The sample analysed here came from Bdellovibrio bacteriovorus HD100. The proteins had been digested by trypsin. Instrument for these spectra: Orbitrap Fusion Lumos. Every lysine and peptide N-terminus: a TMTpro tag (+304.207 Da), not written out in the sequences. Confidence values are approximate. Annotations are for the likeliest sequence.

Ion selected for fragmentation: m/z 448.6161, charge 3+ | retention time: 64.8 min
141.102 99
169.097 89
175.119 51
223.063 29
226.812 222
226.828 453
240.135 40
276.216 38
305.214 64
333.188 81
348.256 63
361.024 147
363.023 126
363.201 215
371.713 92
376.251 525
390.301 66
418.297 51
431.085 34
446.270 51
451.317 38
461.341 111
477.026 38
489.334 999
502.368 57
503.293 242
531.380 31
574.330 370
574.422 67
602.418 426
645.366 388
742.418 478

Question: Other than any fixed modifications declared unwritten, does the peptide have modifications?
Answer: No, there is none to report.

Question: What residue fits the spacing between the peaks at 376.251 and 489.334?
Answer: The residue matching the gap of 113.083 is leucine or isoleucine (L/I), residue mass 113.084.

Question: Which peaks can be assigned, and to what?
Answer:
mz,ion
175.119,y1
333.188,y3
446.270,y4
503.293,y5
574.330,y6
645.366,y7
742.418,y8
371.713,y8(2+)
376.251,b1
489.334,b2
602.418,b3
363.201,y8-NH3(2+)
348.256,a1
461.341,a2
574.422,a3
141.102,internal-PA-CO
169.097,internal-PA
240.135,internal-PAA
305.214,tag ion

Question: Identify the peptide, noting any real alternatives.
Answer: AIIPAAGLGTR
Certainty: near certain, 99%

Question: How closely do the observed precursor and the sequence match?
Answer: With a calculated m/z of 448.6159, the error comes to +0.6 ppm.

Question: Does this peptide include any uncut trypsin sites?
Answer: There are none.

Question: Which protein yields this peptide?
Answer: UTP--glucose-1-phosphate uridylyltransferase (galF, Q6MGZ2), residues 7 to 17.